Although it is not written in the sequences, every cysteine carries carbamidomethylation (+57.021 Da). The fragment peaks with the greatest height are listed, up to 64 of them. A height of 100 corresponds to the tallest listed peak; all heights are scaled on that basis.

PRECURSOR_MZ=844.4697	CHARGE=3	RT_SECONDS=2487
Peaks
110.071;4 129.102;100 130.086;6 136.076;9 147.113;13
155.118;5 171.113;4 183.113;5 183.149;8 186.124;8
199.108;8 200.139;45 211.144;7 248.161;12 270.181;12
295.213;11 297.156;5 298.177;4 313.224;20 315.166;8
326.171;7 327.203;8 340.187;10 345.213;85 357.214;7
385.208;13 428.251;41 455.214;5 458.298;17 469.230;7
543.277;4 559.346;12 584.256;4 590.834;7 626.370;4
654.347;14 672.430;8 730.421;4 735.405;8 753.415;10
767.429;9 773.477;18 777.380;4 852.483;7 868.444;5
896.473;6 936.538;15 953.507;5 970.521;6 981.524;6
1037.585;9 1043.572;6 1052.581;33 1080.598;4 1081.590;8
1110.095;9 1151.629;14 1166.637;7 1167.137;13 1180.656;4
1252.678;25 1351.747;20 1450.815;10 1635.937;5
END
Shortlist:
- AKIDPLQ[Deamidated]EGKVVTNTYTLTLPTK	95%
PTMs: deamidation on Q7
Formula: C114H191N27O37
Theoretical neutral mass: 2530.3894 Da
Intensity explained: 86%
Cleavages seen: 18 of 22
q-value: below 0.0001
Fragment annotation: 129.102 y1-H2O+, 130.086 y1-NH3+, 136.076 imm. Y, 147.113 y1+, 171.113 PT-CO internal, 183.113 b2-NH3+, 183.149 PL-CO internal, 186.124 GK internal, 199.108 PT internal, 200.139 b2+, 211.144 PL internal, 248.161 y2+, 295.213 b3-H2O+, 297.156 EGK-H2O internal, 313.224 b3+, 315.166 EGK internal, 326.171 IDP internal, 327.203 y3-H2O+, 340.187 PLQ[Deamidated] internal, 345.213 y3+, 357.214 KID internal, 428.251 b4+, 455.214 DPLQ[Deamidated] internal, 458.298 y4+, 469.230 PLQ[Deamidated]E internal, 559.346 y5+, 590.834 b11++, 654.347 PLQ[Deamidated]EGK internal, 672.430 y6+, 767.429 b7+, 773.477 y7+, 896.473 b8+, 936.538 y8+, 1037.585 y9+, 1043.572 y19-H2O++, 1052.581 y19++, 1081.590 b10+, 1110.095 y20++, 1151.629 y10+, 1166.637 y21++, 1167.137 y21++ M+1, 1180.656 b11+, 1252.678 y11+, 1351.747 y12+, 1450.815 y13+, 1635.937 y15+

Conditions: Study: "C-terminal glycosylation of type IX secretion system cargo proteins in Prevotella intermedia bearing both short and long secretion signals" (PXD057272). The specimen is from Prevotella intermedia ATCC 25611 = DSM 20706. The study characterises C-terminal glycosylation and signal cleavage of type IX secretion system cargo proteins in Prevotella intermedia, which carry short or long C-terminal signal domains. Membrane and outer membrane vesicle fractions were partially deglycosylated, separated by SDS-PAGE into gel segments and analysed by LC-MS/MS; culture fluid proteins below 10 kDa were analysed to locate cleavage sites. Experimental condition: strain: ATCC 25611; medium: brain-heart infusion and tryptic soy broth with hemin, vitamin K and cysteine; time: 24 h growth. The proteins were cleaved with trypsin. The instrument in this experiment was Orbitrap Fusion Lumos.